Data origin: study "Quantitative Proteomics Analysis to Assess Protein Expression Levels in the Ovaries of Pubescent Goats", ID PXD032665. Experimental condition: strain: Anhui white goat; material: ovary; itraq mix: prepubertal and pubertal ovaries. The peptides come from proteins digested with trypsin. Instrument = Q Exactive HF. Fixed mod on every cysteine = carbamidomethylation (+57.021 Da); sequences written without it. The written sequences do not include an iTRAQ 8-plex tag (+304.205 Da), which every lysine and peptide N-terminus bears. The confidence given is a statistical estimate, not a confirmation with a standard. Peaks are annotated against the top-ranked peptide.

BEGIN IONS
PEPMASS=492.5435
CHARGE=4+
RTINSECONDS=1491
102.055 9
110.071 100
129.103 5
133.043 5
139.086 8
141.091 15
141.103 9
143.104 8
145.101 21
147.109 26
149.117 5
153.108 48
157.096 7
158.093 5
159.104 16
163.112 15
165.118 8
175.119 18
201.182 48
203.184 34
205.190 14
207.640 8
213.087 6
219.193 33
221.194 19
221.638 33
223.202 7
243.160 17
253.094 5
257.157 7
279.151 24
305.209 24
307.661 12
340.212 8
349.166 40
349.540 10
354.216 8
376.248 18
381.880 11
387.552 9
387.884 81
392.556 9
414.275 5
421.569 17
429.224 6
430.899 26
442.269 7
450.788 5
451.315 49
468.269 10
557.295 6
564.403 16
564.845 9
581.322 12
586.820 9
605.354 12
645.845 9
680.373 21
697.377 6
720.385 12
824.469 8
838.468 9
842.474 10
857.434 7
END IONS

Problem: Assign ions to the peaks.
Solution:
- 451.32: y1 +K
- 564.40: y2 +I
- 442.27: b1 +H
- 221.64: b1^2
- 557.30: b2 +D
- 279.15: b2^2
- 307.66: b3^2 +G
- 349.54: b4^3 +K
- 581.32: b5^2 +D
- 387.88: b5^3
- 645.85: b6^2 +E
- 430.90: b6^3
- 414.28: a1
- 605.35: int(DGK)
- 102.06: imm E
- 110.07: imm H
- 305.21: tag ion

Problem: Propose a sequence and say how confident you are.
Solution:
1) HDGKDEIIK | near certain, 99%

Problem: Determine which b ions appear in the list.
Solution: b1, b2, b3, b4, b5 and b6.